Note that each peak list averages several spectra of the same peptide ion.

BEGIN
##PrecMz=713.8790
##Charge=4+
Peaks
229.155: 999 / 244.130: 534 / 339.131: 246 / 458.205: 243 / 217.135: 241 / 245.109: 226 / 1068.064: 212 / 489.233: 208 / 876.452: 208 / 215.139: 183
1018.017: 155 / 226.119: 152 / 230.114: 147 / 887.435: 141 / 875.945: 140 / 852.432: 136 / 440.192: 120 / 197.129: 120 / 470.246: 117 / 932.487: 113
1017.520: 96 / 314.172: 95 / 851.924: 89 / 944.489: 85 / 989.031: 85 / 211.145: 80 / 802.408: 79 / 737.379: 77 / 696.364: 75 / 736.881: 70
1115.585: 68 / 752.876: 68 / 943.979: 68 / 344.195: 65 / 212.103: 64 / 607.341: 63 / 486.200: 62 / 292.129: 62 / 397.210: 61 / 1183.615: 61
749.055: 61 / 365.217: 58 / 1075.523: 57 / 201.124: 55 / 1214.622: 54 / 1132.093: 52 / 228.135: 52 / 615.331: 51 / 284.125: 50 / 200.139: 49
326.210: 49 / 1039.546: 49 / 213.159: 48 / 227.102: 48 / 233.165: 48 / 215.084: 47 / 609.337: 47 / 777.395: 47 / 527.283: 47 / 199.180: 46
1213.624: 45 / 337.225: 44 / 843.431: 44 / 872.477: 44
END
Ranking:
1) ALELYQGTLIFVSHDREFVSSLATR | 90%
Mods: none | Explained intensity: 16% | Source protein: Probable ATP-binding protein YbiT (ybiT, P0A9U3) | Residues: 480-504 | Organism: Escherichia coli | Stretches of unproven order: A1-E3, S13-R16, E17-R25
What each peak is: 1068.064 [y19^2], 876.452 [b8], 875.945 [y15^2], 932.487 [y16^2], 314.172 [b3], 989.031 [y17^2], 802.408 [y14^2], 752.876 [y13^2], 1132.093 [y20^2], 615.331 [b16^3], 1039.546 [y18^2], 1213.624 [y21^2]

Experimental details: The sample material stems from Escherichia coli. Fragmentation type: HCD.